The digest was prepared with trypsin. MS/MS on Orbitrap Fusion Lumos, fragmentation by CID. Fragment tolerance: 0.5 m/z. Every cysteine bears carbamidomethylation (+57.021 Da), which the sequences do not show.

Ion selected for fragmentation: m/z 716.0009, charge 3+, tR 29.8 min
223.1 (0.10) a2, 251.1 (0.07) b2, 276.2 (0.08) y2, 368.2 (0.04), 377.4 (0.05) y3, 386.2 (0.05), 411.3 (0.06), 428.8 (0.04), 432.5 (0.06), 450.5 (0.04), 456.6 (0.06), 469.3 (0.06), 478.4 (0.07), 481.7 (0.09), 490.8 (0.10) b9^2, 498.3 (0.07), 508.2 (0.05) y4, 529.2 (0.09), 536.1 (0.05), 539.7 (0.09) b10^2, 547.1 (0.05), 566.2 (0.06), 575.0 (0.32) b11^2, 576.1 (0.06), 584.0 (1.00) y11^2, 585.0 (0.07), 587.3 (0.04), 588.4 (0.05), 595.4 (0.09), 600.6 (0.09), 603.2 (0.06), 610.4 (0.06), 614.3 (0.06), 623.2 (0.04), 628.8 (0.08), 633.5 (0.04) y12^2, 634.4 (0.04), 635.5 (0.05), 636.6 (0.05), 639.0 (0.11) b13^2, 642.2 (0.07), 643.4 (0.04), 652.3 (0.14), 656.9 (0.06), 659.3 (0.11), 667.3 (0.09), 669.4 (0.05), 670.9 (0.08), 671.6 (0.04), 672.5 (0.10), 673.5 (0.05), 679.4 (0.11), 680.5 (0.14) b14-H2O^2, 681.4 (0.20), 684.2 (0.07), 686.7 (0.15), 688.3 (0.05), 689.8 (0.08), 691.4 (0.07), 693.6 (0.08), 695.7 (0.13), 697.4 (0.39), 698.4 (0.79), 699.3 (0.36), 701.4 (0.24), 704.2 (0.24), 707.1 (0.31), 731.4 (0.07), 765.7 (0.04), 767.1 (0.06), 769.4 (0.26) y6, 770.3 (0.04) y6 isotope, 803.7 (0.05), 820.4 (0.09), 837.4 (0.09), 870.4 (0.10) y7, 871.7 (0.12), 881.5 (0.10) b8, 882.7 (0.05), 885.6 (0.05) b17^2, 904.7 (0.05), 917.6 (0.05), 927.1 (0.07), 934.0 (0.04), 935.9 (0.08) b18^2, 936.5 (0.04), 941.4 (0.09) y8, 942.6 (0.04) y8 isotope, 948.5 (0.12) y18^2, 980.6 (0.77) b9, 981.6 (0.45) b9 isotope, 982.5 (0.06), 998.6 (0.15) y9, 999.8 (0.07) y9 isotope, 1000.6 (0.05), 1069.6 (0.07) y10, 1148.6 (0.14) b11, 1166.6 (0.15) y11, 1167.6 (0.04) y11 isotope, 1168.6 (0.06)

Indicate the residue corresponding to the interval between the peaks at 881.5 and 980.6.
Peak-to-peak difference 99.1; matches valine (V), residue mass 99.1.

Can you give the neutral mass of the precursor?
Using (m/z − 1.00728) × 3, the mass is 2144.981 Da.

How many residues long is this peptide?
Its length is 20 residues.

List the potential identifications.
SYSSDKVNVPAGATCTMTEK [0.99]

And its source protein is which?
DUF5979 domain-containing protein (L860_05800, A0A9X5LTV4), residues 1632 to 1651; number of other genes with the same peptide: 1.

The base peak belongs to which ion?
m/z 584.0 is y11^2: the last 11 residues (PAGATCTMTEK), charge 2+.

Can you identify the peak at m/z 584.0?
m/z 584.0 corresponds to y11^2, i.e. the last 11 residues (PAGATCTMTEK), charge 2+.